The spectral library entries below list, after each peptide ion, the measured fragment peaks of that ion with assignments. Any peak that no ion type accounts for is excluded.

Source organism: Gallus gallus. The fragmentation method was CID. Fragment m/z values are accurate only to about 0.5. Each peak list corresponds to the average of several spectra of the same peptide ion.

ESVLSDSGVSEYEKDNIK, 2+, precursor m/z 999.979
* 374.30	14 = y3
* 489.40	15 = y4
* 617.40	30 = y5
* 685.10	89 = y12^2
* 742.60	11 = y13^2
* 746.40	18 = y6
* 786.10	40 = y14^2
* 842.60	46 = y15^2
* 856.30	24 = b9-H2O
* 891.80	20 = y16^2
* 909.40	48 = y7
* 910.50	18 = y7+i
* 935.60	21 = y17^2
* 991.10	18 = precursor-H2O^2
* 1038.50	14 = y8
* 1125.50	100 = y9
* 1126.50	49 = y9+i
* 1224.60	16 = y10
* 1281.60	34 = y11
* 1282.60	19 = y11+i
* 1368.60	87 = y12
* 1369.60	51 = y12+i
* 1483.60	25 = y13
* 1484.60	17 = y13+i
* 1570.60	38 = y14
* 1571.70	27 = y14+i
* 1607.60	21 = b15-H2O
* 1625.60	17 = b15
* 1626.70	12 = b15+i
Estimated confidence: very strong, 99%

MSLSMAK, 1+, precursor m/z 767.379
* 349.20	18 = y3
* 401.10	51 = b4-H2O
* 419.20	11 = b4
* 436.30	31 = y4
* 437.20	6 = y4+i
* 532.30	14 = b5-H2O
* 549.40	24 = y5
* 603.20	39 = b6-H2O
* 621.30	14 = b6
* 636.40	10 = y6
* 749.30	100 = precursor-H2O
Estimated confidence: very strong, 99%

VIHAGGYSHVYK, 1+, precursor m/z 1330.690
* 698.40	10 = b7
* 767.40	4 = b8-H2O
* 894.50	10 = a9
* 904.40	22 = b9-H2O
* 910.40	14 = y8
* 922.50	36 = b9
* 923.50	3 = b9+i
* 981.40	12 = y9
* 1003.40	10 = b10-H2O
* 1021.50	100 = b10
* 1022.50	16 = b10+i
* 1118.50	18 = y10
* 1119.60	5 = y10+i
* 1156.50	8 = a11
* 1184.50	64 = b11
* 1185.60	12 = b11+i
* 1312.60	62 = precursor-H2O
Estimated confidence: very strong, 99%

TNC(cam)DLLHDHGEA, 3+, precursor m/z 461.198
* 216.20	5 = b2
* 333.30	3 = y6^2
* 431.80	27 = b11^3
* 446.40	15 = y8^2
* 574.90	8 = y10-H2O^2
* 582.40	4 = b10^2
* 584.10	100 = y10^2
* 641.20	30 = y11^2
* 646.90	11 = b11^2
* 665.40	3 = y6
Estimated confidence: very strong, 99%